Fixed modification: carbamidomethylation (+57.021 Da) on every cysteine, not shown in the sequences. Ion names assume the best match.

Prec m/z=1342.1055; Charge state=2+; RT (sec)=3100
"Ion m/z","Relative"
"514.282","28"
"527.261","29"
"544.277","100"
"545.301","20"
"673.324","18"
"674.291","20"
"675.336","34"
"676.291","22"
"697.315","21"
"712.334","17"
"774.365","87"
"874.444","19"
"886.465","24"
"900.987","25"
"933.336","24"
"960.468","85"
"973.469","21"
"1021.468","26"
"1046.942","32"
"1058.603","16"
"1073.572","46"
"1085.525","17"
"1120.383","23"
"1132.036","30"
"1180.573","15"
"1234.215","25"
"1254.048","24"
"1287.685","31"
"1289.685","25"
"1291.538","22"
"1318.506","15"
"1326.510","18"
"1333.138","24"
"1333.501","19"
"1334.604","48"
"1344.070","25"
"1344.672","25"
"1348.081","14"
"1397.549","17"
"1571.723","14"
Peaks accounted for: 544.277 -> y5+, 673.324 -> y6+, 774.365 -> y7+, 960.468 -> y9+, 1073.572 -> y10+, 1287.685 -> y12+, 674.291 -> b6+, 527.261 -> y5-NH3+
Leading candidate: CVATNQMGSASCELTLSVTEPSQGR (90%)
Modified residues: only the fixed ones
Formula: C106H179N33O42S3
Matched intensity: 36%
Backbone bonds with an ion: 7 of 24
Protein match: V-set and immunoglobulin domain-containing protein 2 (VSIG2, Q96IQ7)
Organism: Homo sapiens
Precursor neutral mass: 2682.196 Da
Order not fixed by the main ion series: C1-Q6, M7-E13, L14-T15, S17-V18, P21-R25

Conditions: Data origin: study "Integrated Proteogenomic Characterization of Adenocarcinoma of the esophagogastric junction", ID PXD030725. Source organism: Homo sapiens. Experimental condition: material: esophagogastric junction tissue. Digestion enzyme: trypsin. Which instrument? autoflex.